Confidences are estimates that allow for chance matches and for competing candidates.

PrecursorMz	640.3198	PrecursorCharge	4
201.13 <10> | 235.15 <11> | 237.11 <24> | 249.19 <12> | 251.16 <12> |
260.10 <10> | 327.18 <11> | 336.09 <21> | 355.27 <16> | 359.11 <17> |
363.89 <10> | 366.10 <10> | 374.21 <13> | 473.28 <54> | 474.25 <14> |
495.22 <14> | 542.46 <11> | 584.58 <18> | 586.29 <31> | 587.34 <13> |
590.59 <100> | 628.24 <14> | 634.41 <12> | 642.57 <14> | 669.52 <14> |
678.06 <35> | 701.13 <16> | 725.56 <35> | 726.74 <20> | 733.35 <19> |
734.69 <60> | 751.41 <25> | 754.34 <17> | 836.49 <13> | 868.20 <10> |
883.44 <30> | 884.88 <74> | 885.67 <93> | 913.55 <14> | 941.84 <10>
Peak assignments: y2 = 260.10 | y3 = 374.21 | y4 = 473.28 | y5 = 586.29 | y6 = 733.35 | b2 = 237.11 | b3 = 366.10 | b4 = 495.22 | b10^2 = 634.41 | b11^2 = 678.06 | b12^2 = 734.69 | b15^2 = 913.55 | y4 isotope = 474.25 | y5 isotope = 587.34
Best match: VHEEPM[+15.9949]NYNHSLPFNFIVNLK
Probability correct: 0.99
Calculated monoisotopic mass: 2557.2424 Da
Protein's organism: Bacillus subtilis

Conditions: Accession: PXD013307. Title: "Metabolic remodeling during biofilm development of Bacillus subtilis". Taxon: Bacillus subtilis subsp. subtilis NCIB 3610 = ATCC 6051 = DSM 10. Recorded for this sample: strain: NCIB 3610; material: pellicle biofilm cells; time: 28 h. The protein sample was treated with trypsin for digestion. Fragmentation type: HCD. Fragment m/z values are accurate only to about 0.5.